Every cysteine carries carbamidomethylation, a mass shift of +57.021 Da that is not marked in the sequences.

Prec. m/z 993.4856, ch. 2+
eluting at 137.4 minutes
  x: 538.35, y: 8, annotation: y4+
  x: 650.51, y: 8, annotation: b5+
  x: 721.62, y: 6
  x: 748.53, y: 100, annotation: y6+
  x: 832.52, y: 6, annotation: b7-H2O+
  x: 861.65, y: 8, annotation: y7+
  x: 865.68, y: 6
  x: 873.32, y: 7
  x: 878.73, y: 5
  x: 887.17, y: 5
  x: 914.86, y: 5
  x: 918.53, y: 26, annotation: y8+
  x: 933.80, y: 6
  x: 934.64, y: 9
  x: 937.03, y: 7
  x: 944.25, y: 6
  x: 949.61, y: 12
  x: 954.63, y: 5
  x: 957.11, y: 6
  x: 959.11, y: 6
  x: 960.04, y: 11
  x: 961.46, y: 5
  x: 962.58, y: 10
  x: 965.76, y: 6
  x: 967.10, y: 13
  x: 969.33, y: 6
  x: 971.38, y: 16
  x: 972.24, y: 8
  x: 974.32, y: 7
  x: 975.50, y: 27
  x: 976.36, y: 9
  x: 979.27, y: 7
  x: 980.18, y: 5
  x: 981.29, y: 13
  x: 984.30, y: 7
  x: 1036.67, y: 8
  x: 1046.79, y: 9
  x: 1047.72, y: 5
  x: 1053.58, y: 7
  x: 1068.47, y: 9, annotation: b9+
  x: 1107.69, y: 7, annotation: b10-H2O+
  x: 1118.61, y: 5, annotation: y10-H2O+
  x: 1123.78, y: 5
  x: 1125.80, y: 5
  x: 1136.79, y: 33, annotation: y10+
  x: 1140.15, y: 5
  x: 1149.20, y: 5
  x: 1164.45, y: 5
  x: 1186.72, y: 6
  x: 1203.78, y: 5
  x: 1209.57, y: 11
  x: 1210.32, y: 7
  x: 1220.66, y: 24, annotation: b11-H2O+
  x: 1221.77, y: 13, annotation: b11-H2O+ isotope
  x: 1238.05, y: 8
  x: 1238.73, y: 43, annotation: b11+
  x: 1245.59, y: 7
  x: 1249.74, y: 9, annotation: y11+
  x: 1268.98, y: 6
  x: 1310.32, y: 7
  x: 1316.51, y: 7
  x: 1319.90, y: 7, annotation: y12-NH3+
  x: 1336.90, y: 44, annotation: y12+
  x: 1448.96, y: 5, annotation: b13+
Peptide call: DNCFISIM(+15.99)AGIPIDYIK, probability 99%
Mods: oxidation on M8 | Molecular formula: C89H140N20O27S2 | Monoisotopic mass: 1984.9638 Da | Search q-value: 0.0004 | Species: Staphylococcus aureus | Observed mass: 1984.957 Da

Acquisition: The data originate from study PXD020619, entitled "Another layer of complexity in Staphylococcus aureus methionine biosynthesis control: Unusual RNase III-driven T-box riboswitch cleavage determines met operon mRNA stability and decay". Material from Staphylococcus aureus subsp. aureus str. Newman was analysed. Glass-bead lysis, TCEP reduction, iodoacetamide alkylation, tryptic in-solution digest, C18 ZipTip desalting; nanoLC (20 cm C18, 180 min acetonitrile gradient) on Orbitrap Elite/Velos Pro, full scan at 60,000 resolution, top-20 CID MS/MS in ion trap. Recorded for this sample: strain: Newman; material: cells; medium: chemically defined medium without methionine; treatment: methionine addition after methionine deprivation; dose: 10 mM methionine; time: 60 min after methionine addition; method: Orbitrap Elite, label-free. Cleaved with trypsin. The fragments were produced by CID. Fragments were measured at unit resolution, so match them within 0.5 m/z.